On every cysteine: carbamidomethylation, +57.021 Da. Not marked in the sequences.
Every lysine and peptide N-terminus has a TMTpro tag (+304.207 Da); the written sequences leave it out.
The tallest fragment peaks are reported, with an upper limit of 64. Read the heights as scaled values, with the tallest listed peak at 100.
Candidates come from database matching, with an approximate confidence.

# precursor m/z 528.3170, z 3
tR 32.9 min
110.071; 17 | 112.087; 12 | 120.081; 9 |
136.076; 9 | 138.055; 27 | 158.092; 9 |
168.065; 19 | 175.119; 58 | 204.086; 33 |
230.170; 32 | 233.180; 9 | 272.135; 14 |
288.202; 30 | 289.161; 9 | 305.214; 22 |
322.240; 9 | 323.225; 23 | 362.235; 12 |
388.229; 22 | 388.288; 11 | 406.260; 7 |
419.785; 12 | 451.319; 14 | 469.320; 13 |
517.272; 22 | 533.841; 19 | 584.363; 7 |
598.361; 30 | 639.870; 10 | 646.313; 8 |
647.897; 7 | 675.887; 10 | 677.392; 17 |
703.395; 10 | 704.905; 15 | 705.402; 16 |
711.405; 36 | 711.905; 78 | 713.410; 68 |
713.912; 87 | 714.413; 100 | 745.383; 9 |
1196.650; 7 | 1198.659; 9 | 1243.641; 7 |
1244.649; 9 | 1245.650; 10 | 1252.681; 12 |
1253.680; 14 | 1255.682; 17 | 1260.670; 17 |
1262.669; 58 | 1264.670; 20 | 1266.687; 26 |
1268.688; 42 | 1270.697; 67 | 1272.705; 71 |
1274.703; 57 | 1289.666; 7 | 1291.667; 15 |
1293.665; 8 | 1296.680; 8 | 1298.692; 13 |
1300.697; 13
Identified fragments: {"112.09": "immonium R-17", "158.09": "y1-17", "175.12": "y1", "272.14": "y2-17", "289.16": "y2", "305.21": "intact tag", "388.23": "y3", "406.26": "b1", "419.79": "b2(2+)", "469.32": "b3(2+)", "517.27": "y4", "533.84": "b4(2+)", "598.36": "b5(2+)", "646.31": "y5", "647.90": "b6(2+)", "745.38": "y6"}
Ranked matches:
1. TKVEEVNR (0.99)
Chemical formula: C56[13C]14H121N15[15N]4O21 | Cleavages seen: 7 of 7 | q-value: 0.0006 | From protein: FYVE and coiled-coil domain-containing protein 1 (FYCO1, Q9BQS8) | Protein positions: 415-422 | Precursor neutral mass: 1581.929 Da | Order taken from the database: none

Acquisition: The analysed material came from Homo sapiens. Proteolysis: trypsin. Mass spectrometer Orbitrap Exploris 480, fragmentation HCD.